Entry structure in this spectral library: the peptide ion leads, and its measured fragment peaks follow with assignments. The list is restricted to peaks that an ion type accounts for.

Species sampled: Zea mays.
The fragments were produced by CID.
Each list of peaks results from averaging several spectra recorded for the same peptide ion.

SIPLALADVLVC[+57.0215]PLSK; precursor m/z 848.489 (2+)
* 411.254/35 (b4)
* 444.276/243 (y4)
* 464.275/61 (b5-18)
* 482.287/96 (b5)
* 577.362/59 (b6-18)
* 581.324/155 (int(PLALAD))
* 604.302/229 (y5)
* 703.376/157 (y6)
* 748.421/999 (y14^2)
* 816.458/349 (y7)
* 880.504/47 (b9)
* 915.524/113 (y8)
* 1030.550/167 (y9)
* 1101.584/279 (y10)
* 1214.656/74 (y11)
* 1215.672/82 (y11 13C)
* 1285.705/79 (y12)
Conf.: 0.99

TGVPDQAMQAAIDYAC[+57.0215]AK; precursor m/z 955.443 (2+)
* 341.139/66 (int(PDQ))
* 378.174/61 (y3)
* 412.176/57 (int(PDQA))
* 449.211/71 (y4)
* 543.215/54 (int(PDQAM))
* 598.274/73 (b6)
* 612.271/102 (y5)
* 652.287/41 (b7-17)
* 669.310/143 (b7)
* 671.271/60 (int(PDQAMQ))
* 727.297/181 (y6)
* 800.351/86 (b8)
* 818.352/70 (y15-17^2)
* 826.863/999 (y15^2)
* 840.381/107 (y7)
* 876.396/69 (y16^2)
* 911.416/151 (y8)
* 928.409/71 (b9)
* 946.428/40 (parent-18^2)
* 946.924/66 (parent-17^2)
* 982.453/145 (y9)
* 999.446/60 (b10)
* 1070.480/46 (b11)
* 1110.513/114 (y10)
* 1183.566/37 (b12)
* 1241.549/64 (y11)
* 1312.589/50 (y12)
Conf.: 0.99

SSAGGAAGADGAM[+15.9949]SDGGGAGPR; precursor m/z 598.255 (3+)
* 228.099/110 (b3-18)
* 235.080/38 (int(M[+15.9949]S))
* 255.147/34 (y2-17)
* 272.172/19 (y2)
* 303.143/19 (b4)
* 312.165/34 (y3-17)
* 315.133/27 (int(AGAD))
* 329.203/168 (y3)
* 400.229/27 (y4)
* 413.180/67 (b6-18)
* 431.194/50 (b6)
* 457.259/102 (y5)
* 502.233/53 (b7)
* 514.275/202 (y6)
* 541.239/29 (b8-18)
* 571.306/789 (y7)
* 686.334/271 (y8)
* 755.351/197 (y9-18)
* 773.365/999 (y9)
* 784.314/19 (b11-18)
* 802.342/77 (b11)
* 855.368/19 (b12-18)
* 856.397/170 (y10-64)
* 873.367/114 (b12)
* 902.389/19 (y10-18)
* 920.396/154 (y10)
Conf.: 0.99